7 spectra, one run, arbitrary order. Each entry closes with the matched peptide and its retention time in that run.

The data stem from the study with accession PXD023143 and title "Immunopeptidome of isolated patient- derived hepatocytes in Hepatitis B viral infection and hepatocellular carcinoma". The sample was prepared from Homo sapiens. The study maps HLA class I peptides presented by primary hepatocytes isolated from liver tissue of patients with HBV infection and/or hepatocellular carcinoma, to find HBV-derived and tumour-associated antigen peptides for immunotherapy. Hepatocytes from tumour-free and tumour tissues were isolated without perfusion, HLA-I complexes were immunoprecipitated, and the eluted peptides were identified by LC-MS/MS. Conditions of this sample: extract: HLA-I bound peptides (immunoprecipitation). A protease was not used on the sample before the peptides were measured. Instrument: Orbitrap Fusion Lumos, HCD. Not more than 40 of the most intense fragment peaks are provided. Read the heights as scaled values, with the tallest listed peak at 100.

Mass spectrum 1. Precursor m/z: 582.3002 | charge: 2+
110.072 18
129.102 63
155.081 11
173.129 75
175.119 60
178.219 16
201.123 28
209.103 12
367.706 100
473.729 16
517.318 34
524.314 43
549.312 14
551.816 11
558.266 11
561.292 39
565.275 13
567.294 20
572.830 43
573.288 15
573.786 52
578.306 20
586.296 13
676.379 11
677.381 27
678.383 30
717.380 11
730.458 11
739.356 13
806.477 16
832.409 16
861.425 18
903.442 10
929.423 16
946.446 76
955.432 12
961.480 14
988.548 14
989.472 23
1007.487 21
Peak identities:
- 173.129: a2
- 175.119: y1
- 201.123: b2
- 367.706: y5^2+
- 473.729: y7-17^2+
- 573.288: precursor-18^2+
- 573.786: precursor-17^2+
- 578.306: y4
- 586.296: b5
- 717.380: y5-17
- 832.409: y6-17
- 861.425: b7
- 946.446: y7-17
- 961.480: a8
- 989.472: b8
Peptide call: SINDRFQQR, 99%
Retention time: 30.8 min

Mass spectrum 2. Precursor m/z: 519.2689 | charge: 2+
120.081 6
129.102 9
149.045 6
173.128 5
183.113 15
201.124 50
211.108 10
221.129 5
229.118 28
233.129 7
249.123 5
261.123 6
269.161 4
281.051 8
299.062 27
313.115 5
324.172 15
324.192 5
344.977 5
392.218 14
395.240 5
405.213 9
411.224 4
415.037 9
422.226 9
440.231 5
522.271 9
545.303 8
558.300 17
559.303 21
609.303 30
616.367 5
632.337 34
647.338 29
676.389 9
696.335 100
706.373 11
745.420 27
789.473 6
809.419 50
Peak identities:
- 201.124: a2
- 211.108: b2-18
- 229.118: b2
- 324.192: b3-18
- 405.213: y7^2+
- 411.224: b4-18
- 522.271: y4
- 545.303: y5-64
- 609.303: y5
- 632.337: y6-64
- 696.335: y6
- 745.420: y7-64
- 809.419: y7
Peptide call: EVISSM[+15.9949]RTV, 99%
Retention time: 34.6 min

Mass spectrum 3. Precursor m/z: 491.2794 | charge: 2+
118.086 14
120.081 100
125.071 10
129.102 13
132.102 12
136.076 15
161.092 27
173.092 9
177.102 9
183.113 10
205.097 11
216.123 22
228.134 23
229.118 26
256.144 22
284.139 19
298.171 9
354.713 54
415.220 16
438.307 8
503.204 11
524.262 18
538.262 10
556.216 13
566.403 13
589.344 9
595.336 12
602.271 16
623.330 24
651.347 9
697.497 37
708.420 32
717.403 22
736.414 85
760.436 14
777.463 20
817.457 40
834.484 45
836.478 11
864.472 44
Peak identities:
- 118.086: y1
- 120.081: immonium F
- 136.076: immonium Y
- 177.102: a2
- 205.097: b2
- 228.134: y2-18
- 229.118: y2-17
- 524.262: b4
- 595.336: a5
- 623.330: b5
- 708.420: a6
- 736.414: b6
- 760.436: y6-17
- 777.463: y6
- 817.457: y7-17
- 834.484: y7
- 836.478: a7
- 864.472: b7
Peptide call: FGYRVLQV, 99%
Retention time: 65.6 min

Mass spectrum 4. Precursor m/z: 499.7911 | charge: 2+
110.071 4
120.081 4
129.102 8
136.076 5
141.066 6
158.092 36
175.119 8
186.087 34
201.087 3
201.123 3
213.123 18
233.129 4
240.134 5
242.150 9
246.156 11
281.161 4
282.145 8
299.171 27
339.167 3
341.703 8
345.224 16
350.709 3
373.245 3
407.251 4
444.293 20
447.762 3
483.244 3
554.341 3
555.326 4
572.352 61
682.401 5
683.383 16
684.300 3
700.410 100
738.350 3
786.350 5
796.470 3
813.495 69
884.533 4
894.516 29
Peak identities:
- 158.092: a2
- 175.119: y1
- 186.087: b2
- 242.150: int LQ
- 246.156: y2
- 281.161: b3-18
- 282.145: b3-17
- 299.171: b3
- 345.224: y3
- 350.709: y6^2+
- 407.251: y7^2+
- 444.293: y4
- 555.326: y5-17
- 572.352: y5
- 683.383: y6-17
- 700.410: y6
- 796.470: y7-17
- 813.495: y7
- 884.533: y8
Peptide call: NALQQVVAR, 99%
Retention time: 45.0 min

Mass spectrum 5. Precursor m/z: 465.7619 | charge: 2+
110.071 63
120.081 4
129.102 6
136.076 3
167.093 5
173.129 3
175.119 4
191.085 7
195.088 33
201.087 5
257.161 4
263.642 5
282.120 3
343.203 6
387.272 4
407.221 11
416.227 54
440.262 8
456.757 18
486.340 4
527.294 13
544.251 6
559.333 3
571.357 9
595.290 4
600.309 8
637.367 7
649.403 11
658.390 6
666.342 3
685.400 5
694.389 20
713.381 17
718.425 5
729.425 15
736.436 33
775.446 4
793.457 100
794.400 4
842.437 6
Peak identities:
- 110.071: immonium H
- 136.076: immonium Y
- 167.093: a2
- 195.088: b2
- 257.161: y2-17
- 282.120: b3
- 387.272: y3
- 407.221: b7^2+
- 456.757: precursor-18^2+
- 486.340: y4
- 544.251: b5
- 649.403: y5
- 718.425: y6-18
- 736.436: y6
- 775.446: y7-18
- 793.457: y7
Peptide call: HGSYVLRV, 99%
Retention time: 44.5 min

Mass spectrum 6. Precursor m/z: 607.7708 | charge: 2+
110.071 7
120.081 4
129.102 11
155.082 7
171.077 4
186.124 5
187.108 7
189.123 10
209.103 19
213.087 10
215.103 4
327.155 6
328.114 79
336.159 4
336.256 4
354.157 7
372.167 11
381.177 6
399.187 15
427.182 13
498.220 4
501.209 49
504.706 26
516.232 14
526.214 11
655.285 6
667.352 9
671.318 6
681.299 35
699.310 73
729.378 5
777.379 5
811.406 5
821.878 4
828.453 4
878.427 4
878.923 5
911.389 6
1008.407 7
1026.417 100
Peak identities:
- 110.071: immonium H
- 187.108: int DV-28
- 189.123: y2
- 209.103: b2
- 213.087: int PD
- 215.103: int DV
- 328.114: int PDD
- 354.157: b3-18
- 372.167: b3
- 427.182: int PDDV
- 498.220: y5-18
- 501.209: b4
- 504.706: b9-18^2+
- 516.232: y5
- 526.214: int PTPDD
- 671.318: a6
- 681.299: b6-18
- 699.310: b6
- 911.389: b8
- 1008.407: b9-18
- 1026.417: b9
Peptide call: HAYEPTPDDVA, 99%
Retention time: 40.3 min

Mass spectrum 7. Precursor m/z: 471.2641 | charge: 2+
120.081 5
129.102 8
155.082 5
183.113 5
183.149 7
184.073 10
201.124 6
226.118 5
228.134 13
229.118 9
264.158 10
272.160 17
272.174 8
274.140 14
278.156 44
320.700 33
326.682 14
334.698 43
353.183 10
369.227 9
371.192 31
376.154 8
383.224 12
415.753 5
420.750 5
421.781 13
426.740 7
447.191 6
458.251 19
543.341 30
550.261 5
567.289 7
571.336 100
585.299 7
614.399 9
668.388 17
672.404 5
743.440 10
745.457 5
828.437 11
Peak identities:
- 120.081: immonium F
- 183.149: a2
- 274.140: y3
- 334.698: b6^2+
- 353.183: y4-18
- 371.192: y4
- 383.224: b7^2+
- 426.740: b8^2+
- 458.251: int PRGF
- 543.341: a5
- 571.336: b5
- 668.388: b6
- 828.437: y8
Peptide call: LPRGFPPSA, 99%
Retention time: 52.8 min